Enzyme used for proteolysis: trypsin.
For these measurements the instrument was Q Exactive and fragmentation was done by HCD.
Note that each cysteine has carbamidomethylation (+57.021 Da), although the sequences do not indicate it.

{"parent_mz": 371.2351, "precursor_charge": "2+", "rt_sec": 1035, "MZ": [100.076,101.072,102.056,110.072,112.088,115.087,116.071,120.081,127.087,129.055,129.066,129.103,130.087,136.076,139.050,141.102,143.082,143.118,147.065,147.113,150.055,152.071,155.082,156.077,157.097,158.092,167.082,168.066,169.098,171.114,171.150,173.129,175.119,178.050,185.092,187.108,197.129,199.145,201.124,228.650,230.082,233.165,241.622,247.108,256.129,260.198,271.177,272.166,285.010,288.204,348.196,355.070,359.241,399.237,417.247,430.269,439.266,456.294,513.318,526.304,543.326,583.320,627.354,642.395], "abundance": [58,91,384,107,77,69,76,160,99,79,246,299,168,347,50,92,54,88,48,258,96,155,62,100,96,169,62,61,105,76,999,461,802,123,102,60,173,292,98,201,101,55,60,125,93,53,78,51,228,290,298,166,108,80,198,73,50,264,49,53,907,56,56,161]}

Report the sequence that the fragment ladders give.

In neutral form, the 2+ precursor at m/z 371.2351 has a mass of 740.456 Da.

The y-ion series, read from the C-terminus, with a start of 19.018 (water plus a proton):
y1 175.119: +156.101 = R
y2 288.204: +113.085 = L/I
y3 359.241: +71.037 = A
y4 456.294: +97.053 = P
y5 543.326: +87.032 = S
y6 642.395: +99.069 = V
Taking the last y ion from MH+ leaves 99.07 = V

VVSPALR is the matched peptide, and its calculated mass is 740.454 Da. These steps cannot tell L from I.

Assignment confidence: confident
Ions assigned:
a2 171.150
y5 543.326
y1 175.119
b2 199.145
y2 288.204
y4 456.294
y4++ 228.650
y1-NH3 158.092
y6 642.395
y3 359.241
internal PA 169.098
internal SP 185.092
internal SP-CO 157.097
internal SPA 256.129
internal PA-CO 141.102
y2-NH3 271.177
immonium R-NH3 112.088
internal SP-H2O 167.082
internal VS 187.108
y5-NH3 526.304
y5++ 272.166
y4-NH3 439.266